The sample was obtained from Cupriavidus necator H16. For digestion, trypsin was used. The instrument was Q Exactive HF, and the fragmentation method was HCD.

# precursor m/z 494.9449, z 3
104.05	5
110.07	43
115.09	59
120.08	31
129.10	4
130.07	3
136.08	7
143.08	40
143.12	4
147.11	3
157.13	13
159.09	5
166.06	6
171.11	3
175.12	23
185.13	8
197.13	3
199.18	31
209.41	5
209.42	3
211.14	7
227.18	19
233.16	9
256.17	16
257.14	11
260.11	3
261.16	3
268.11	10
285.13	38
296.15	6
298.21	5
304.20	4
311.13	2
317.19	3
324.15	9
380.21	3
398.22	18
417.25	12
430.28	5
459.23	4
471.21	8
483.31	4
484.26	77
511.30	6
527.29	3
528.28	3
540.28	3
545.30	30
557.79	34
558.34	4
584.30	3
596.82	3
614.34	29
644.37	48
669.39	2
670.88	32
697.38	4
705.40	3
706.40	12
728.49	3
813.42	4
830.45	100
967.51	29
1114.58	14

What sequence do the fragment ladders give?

A neutral mass of 1481.813 Da follows from the precursor at m/z 494.9449 with charge 3+.

y series, C-terminal end first, starting from the mass of water plus a proton (19.018):
y1 175.12: +156.10 = R
y3 417.25: +242.13 = a gap that may be E + L/I, or K + N (this step gives no order)
y4 545.30: +128.05 = Q
y5 644.37: +99.07 = V
y6 830.45: +186.08 = W
y7 967.51: +137.06 = H
y8 1114.58: +147.07 = F
From the end of the y ladder to the whole peptide (MH+): 368.24 = residues left unassigned

The b-ion series, read from the N-terminus, with a start of 1.007 (one proton):
b2 143.08: +142.07 = perhaps A + A
b3 256.17: +113.09 = L/I

Across the two ladders, b 256.17 to the complement of y 1114.58: 113.08 = L/I

So far the sequence reads <142.07>LLFHWVQ<242.13>R, with masses in place of the unread parts. Read L as L or I.

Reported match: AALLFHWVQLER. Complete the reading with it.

Gap 142.07 -> AA (142.074)
Gap 242.13 -> LE (242.127)
The peptide's calculated mass is 1481.814 Da.

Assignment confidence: 99%
Peak annotations:
  110.07 imm(H)
  115.09 a2
  120.08 imm(F)
  143.08 b2
  157.13 int(AL-CO)
  159.09 imm(W)
  175.12 y1
  185.13 int(AL)
  199.18 int(LL-CO)
  227.18 int(LL)
  233.16 int(LF-CO)
  256.17 b3
  257.14 int(FH-CO)
  261.16 int(LF)
  285.13 int(FH)
  296.15 int(HW-CO)
  298.21 int(ALL)
  324.15 int(HW)
  398.22 int(LFH)
  417.25 y3
  471.21 int(FHW)
  484.26 y7^2
  511.30 int(LLFH)
  527.29 y4-H2O
  528.28 y4-NH3
  545.30 y4
  557.79 y8^2
  584.30 int(LFHW)
  614.34 y9^2
  644.37 y5
  670.88 y10^2
  706.40 y11^2
  813.42 y6-NH3
  830.45 y6
  967.51 y7
  1114.58 y8